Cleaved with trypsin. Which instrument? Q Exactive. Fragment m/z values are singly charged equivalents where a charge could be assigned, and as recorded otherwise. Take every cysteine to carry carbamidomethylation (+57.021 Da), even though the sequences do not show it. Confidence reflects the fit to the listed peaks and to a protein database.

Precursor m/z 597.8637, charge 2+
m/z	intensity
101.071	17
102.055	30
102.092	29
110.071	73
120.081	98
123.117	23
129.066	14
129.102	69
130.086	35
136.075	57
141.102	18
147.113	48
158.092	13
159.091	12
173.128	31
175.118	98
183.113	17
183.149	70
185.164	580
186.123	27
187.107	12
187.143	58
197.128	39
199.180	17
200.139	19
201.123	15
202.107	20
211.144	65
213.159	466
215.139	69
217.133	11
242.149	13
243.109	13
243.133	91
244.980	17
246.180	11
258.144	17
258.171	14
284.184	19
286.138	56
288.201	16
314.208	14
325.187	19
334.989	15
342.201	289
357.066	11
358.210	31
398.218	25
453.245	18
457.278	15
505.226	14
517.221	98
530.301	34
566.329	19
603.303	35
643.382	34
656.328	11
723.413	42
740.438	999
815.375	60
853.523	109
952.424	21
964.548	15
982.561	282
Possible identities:
1. VIEIPLNQLR (99%)
PTMs: none
Precursor error: -0.3 ppm
Backbone bonds with an ion: 7 of 9
Observed mass: 1193.713 Da
Interpreted peaks:
mz,ion
740.438,y6
185.164,a2
213.159,b2
342.201,b3
982.561,y8
853.523,y7
175.118,y1
243.133,int(IE)
183.149,int(IP-CO)
215.139,int(IE-CO)
211.144,int(IP)
723.413,y6-NH3
643.382,y5
530.301,y4
102.055,imm E
566.329,int(PLNQL)
325.187,int(PLN)
453.245,int(PLNQ)
101.071,imm Q
288.201,y2
964.548,y8-H2O
314.208,a3
242.149,int(QL)
243.109,int(NQ)
158.092,y1-NH3